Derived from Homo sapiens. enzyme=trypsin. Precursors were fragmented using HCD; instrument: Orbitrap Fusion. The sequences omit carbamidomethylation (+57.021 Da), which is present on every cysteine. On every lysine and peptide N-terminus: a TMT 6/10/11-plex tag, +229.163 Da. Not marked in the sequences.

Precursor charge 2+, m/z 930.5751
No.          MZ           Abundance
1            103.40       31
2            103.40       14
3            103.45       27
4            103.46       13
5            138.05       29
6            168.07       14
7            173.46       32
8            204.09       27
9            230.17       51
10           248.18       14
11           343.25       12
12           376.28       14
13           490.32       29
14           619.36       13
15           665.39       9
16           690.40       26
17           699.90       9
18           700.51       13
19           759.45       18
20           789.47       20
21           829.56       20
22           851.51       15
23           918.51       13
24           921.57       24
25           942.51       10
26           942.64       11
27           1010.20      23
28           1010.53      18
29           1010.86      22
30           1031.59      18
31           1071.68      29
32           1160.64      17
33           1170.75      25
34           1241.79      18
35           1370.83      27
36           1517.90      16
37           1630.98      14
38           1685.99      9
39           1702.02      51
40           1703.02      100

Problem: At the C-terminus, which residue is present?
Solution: Lysine, written K.

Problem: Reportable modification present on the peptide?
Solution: No, none.

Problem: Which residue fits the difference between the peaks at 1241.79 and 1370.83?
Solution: With a residue mass of 129.04, glutamate (E) matches the gap of 129.04.

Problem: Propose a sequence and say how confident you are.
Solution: LKELEVAEGGK - 99%

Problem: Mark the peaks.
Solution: tag ion (230.17) | b1 (343.25) | y1 (376.28) | y3 (490.32) | y4 (619.36) | y5 (690.40) | b2 (700.51) | y10(2+) (759.45) | y6 (789.47) | b3 (829.56) | y7 (918.51) | parent-H2O(2+) (921.57) | b4 (942.64) | y8 (1031.59) | b5 (1071.68) | y9 (1160.64) | b6 (1170.75) | b7 (1241.79) | b8 (1370.83) | y10 (1517.90)

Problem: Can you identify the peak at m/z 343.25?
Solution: Peak at m/z 343.25, assigned b1: the first residue (L), charge 1+.